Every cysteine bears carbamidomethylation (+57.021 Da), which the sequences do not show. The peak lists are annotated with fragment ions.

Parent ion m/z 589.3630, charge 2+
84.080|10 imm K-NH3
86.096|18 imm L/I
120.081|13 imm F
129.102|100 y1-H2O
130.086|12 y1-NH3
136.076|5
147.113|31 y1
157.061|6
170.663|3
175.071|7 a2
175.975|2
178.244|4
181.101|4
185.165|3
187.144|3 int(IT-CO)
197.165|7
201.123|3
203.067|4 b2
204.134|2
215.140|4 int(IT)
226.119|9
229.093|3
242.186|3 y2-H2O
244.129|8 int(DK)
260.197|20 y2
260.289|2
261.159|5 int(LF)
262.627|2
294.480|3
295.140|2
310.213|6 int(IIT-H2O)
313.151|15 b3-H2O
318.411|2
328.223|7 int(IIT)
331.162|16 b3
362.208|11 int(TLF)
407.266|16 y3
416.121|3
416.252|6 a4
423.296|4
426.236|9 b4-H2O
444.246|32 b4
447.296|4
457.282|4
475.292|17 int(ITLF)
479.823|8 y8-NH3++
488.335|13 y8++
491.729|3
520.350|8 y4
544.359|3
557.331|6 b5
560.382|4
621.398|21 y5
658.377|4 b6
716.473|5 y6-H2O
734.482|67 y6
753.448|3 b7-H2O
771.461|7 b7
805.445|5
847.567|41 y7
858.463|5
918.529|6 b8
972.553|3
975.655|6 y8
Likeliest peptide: SDKIITLFIK 99%
Mods: none
Chemical formula: C56H96N12O15
Calculated monoisotopic mass: 1176.7118 Da
Matched intensity: 85%
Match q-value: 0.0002
Protein: Fimbrillin family protein (CLI71_02065, A0A2A6EHP1)
Residues: 224-233
Taxon: Prevotella intermedia
Cleavage: one end was not made by the enzyme
Stretches of unproven order: S1-D2

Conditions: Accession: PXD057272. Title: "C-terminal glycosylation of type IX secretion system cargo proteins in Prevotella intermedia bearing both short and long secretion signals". Origin (species): Prevotella intermedia ATCC 25611 = DSM 20706. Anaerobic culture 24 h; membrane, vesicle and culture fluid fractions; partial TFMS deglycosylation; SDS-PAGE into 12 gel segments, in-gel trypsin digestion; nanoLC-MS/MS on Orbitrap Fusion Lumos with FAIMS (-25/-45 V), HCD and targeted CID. The sample: strain: ATCC 25611; medium: brain-heart infusion and tryptic soy broth with hemin, vitamin K and cysteine; time: 24 h growth. The protease used was trypsin. The peptides were measured on Orbitrap Fusion Lumos.